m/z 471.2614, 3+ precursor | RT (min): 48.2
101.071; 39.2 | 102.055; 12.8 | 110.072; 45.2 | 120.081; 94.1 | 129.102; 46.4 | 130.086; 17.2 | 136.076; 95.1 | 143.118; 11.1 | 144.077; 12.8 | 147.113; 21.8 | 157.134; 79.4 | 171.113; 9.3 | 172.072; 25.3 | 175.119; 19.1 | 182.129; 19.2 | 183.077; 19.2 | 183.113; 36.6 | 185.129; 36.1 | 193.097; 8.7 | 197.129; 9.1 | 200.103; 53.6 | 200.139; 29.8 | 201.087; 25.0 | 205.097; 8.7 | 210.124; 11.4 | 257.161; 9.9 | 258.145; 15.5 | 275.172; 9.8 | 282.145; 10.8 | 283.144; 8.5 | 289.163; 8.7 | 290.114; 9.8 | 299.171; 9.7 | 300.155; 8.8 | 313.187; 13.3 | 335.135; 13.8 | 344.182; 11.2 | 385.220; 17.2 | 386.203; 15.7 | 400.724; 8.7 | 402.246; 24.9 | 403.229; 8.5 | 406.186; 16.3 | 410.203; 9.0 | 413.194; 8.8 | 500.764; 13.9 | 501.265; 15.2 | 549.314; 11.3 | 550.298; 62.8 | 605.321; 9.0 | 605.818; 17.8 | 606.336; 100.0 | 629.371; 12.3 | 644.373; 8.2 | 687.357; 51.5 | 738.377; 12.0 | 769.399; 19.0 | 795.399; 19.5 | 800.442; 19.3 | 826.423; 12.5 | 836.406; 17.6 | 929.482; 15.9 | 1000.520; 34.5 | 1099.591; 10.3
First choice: LAQVAEIHFQQK, firm, 99%
PTMs: none
Matched intensity: 61%
Backbone bonds with an ion: 10 of 11
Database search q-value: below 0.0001
Protein match: Erlin-1 (erlin1, A0A8C4DJ37)
Protein positions: 223-234
Taxon: Dicentrarchus labrax
Peak assignments:
immonium Q	101.071
immonium E	102.055
immonium H	110.072
immonium F	120.081
y1-H2O	129.102
y1-NH3	130.086
internal-VA-CO	143.118
y1	147.113
a2	157.134
internal-VA	171.113
internal-AE-H2O	183.077
b2	185.129
internal-AQ	200.103
internal-AE	201.087
y2-H2O	257.161
y2-NH3	258.145
y2	275.172
internal-VAE-H2O	282.145
internal-AQV	299.171
internal-VAE	300.155
b3	313.187
y5++	344.182
y3-H2O	385.220
y3-NH3	386.203
y6++	400.724
y3	403.229
internal-HFQ	413.194
y8++	500.764
y8++ M+1	501.265
y4	550.298
y10-H2O++	605.321
y10-NH3++	605.818
y5	687.357
y6	800.442
y7	929.482
y8	1000.520
y9	1099.591

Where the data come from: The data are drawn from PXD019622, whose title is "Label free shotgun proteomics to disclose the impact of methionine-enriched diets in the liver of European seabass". The sample under study is from Dicentrarchus labrax. The protease here was trypsin. Acquired on Q Exactive.